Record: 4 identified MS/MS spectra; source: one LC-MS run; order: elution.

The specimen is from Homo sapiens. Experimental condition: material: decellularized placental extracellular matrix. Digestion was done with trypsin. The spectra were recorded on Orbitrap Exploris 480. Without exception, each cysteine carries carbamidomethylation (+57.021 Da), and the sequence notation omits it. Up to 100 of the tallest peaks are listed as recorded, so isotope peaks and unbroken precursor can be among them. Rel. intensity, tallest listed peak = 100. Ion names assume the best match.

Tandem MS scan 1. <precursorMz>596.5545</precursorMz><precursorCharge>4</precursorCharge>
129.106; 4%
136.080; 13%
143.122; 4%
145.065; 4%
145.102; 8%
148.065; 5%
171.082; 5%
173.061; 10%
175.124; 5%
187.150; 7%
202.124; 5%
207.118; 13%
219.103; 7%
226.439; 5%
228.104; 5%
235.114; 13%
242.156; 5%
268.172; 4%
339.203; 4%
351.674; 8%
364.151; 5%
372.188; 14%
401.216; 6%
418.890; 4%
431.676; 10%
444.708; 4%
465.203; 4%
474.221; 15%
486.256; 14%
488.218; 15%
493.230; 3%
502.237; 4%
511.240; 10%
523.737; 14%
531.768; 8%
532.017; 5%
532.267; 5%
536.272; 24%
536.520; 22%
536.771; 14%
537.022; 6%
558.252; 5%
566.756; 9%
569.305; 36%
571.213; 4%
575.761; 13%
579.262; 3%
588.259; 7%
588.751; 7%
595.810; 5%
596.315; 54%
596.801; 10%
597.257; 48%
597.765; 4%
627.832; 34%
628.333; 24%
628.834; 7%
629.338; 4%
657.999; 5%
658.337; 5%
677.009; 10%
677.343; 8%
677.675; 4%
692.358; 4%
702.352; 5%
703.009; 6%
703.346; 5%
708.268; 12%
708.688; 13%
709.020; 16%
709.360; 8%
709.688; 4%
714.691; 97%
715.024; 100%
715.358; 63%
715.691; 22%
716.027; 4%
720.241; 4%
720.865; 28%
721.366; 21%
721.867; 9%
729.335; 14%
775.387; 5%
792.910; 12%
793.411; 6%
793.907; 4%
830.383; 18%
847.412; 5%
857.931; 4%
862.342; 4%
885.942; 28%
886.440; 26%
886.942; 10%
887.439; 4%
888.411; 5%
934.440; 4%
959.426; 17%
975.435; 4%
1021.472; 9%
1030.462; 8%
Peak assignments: 401.22 = y3, 569.31 = y5, 588.26 = y10-H2O++, 588.75 = y10-NH3++, 729.34 = y6, 830.38 = y7, 959.43 = y8, 1030.46 = y9
Suggested sequence: TEATKRLLQFYAETCPAPER selected as M+2
Confidence in the match: probable, 90%
Formula: C104H165N29O33S
Species: Homo sapiens

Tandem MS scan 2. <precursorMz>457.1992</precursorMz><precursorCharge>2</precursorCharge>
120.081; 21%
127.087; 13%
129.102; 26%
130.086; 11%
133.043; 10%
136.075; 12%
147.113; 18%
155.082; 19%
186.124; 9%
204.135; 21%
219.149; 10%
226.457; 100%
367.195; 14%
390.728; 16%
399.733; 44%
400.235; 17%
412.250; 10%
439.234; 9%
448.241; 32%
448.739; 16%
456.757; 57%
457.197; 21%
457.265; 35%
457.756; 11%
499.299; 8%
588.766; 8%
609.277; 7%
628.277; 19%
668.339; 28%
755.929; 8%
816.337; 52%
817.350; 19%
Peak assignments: 127.09 = a2, 129.10 = y1-H2O, 130.09 = y1-NH3, 133.04 = imm(C(cam)), 136.08 = imm(Y), 147.11 = y1, 155.08 = b2, 186.12 = y2-H2O, 204.14 = y2, 367.20 = y3, 457.20 = prec++, 628.28 = y5, 816.34 = y7
Suggested sequence: PGMCTYGK
Confidence in the match: secure, 99%
Formula: C38H60N10O12S2
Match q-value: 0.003
Species: Homo sapiens

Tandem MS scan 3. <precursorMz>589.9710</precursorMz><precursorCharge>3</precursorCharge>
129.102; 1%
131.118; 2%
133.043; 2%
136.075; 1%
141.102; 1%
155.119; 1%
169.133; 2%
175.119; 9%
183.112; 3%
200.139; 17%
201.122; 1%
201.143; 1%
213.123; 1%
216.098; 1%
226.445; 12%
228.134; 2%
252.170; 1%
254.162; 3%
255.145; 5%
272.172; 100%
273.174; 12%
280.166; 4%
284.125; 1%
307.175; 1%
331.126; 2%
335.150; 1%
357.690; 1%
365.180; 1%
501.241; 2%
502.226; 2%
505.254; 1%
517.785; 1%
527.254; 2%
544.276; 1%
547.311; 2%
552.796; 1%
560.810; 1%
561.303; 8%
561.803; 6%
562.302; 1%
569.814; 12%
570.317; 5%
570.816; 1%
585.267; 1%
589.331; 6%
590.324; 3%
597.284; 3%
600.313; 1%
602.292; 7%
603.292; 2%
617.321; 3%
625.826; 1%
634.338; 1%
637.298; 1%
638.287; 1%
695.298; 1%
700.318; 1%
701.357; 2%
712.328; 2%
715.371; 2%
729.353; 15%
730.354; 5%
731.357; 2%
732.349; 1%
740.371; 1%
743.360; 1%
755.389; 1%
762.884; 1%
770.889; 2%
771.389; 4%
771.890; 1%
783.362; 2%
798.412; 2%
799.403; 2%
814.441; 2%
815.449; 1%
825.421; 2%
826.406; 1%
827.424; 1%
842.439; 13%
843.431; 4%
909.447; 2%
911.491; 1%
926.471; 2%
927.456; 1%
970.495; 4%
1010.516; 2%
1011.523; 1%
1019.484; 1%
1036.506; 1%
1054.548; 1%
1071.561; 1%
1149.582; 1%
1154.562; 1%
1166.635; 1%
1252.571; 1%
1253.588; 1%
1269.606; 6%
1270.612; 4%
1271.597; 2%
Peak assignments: 175.12 = y1, 200.14 = a2, 201.14 = a2 isotope, 216.10 = int TN, 228.13 = b2, 254.16 = y2-H2O, 255.15 = y2-NH3, 272.17 = y2, 273.17 = y2 isotope, 331.13 = int TND, 365.18 = b6++, 501.24 = y4, 502.23 = int DRTE, 585.27 = y5-NH3, 600.31 = b5, 602.29 = y5, 603.29 = y5 isotope, 625.83 = b11-NH3++, 634.34 = b11++, 701.36 = a6, 712.33 = b6-NH3, 715.37 = y6, 729.35 = b6, 730.35 = b6 isotope, 731.36 = b6 2nd isotope, 770.89 = y13++, 798.41 = y7, 814.44 = a7, 815.45 = a7 isotope, 827.42 = y14++, 842.44 = b7, 909.45 = y8-NH3, 926.47 = y8, 970.50 = b8, 1036.51 = b9-NH3, 1149.58 = b10-NH3
Suggested sequence: NIDRTELQT[-18.0106]ITNDPR
Confidence in the match: probable, 90%
Formula: C73H122N24O27
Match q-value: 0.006
Species: Homo sapiens

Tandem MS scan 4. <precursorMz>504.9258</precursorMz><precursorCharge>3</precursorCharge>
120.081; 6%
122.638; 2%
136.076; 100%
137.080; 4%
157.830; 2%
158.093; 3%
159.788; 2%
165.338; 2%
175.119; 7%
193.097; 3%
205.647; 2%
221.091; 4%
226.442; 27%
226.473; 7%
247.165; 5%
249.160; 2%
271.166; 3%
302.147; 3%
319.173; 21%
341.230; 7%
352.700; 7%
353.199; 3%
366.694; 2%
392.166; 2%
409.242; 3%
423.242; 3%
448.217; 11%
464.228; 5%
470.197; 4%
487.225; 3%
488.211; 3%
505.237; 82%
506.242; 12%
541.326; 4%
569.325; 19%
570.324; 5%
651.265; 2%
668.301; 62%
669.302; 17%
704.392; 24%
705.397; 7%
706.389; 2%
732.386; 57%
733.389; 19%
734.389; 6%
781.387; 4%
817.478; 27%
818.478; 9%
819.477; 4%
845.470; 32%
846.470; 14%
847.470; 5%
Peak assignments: 136.08 = imm(Y), 137.08 = imm(Y) isotope, 158.09 = y1-NH3, 175.12 = y1, 193.10 = int YG-CO, 221.09 = int YG, 302.15 = y3-NH3, 319.17 = y3, 341.23 = b3, 366.69 = b6++, 392.17 = int PMY, 423.24 = b7++, 448.22 = y4, 487.23 = y5-H2O, 488.21 = y5-NH3, 541.33 = a5, 569.33 = b5, 570.32 = b5 isotope, 668.30 = y6, 669.30 = y6 isotope, 704.39 = a6, 705.40 = a6 isotope, 732.39 = b6, 733.39 = b6 isotope, 734.39 = b6 2nd isotope, 781.39 = y7, 817.48 = a7, 818.48 = a7 isotope, 819.48 = a7 2nd isotope, 845.47 = b7, 846.47 = b7 isotope, 847.47 = b7 2nd isotope
Suggested sequence: ALRPMYIYGEGSR
Confidence in the match: secure, 99%
Formula: C67H105N19O19S
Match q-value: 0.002
Species: Homo sapiens